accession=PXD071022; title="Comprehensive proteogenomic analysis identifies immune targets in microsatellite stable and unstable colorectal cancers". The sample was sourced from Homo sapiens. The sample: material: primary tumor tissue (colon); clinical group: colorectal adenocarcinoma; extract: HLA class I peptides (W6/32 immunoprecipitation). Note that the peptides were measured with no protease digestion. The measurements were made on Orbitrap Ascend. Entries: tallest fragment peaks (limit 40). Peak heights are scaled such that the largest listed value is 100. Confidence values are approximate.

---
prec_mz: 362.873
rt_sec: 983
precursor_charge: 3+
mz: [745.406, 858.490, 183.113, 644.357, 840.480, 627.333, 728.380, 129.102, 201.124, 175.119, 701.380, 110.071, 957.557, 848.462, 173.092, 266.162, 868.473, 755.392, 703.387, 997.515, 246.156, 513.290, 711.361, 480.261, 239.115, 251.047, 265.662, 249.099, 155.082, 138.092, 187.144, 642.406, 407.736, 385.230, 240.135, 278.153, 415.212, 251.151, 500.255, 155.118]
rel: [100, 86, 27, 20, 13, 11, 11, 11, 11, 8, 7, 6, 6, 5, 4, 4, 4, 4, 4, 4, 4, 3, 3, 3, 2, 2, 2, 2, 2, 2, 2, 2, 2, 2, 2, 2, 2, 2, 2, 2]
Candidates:
* EVLTNQRAR (almost certain)
Modifications: none
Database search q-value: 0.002
Precursor neutral mass: 1085.597 Da
Residues whose order the peaks leave open: Q6-R7
Identified fragments: 175.119 (y1); 201.124 (a2); 246.156 (y2); 265.662 (y4 2+); 385.230 (y3-NH3); 500.255 (internal-TNQR); 513.290 (y4-NH3); 627.333 (y5-NH3); 644.357 (y5); 728.380 (y6-NH3); 745.406 (y6); 840.480 (y7-H2O); 858.490 (y7); 957.557 (y8)